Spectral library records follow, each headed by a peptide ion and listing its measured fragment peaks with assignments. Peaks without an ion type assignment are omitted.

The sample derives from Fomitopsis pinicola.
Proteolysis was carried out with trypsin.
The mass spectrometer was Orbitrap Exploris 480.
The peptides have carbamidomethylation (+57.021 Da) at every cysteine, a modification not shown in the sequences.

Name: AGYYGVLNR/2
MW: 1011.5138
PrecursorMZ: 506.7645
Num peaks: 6
136.076 999 imm(Y)
175.119 245 y(1)
292.131 68 b(3)
402.243 83 y(3)
558.338 435 y(5)
721.395 319 y(6)
Probability correct: 95%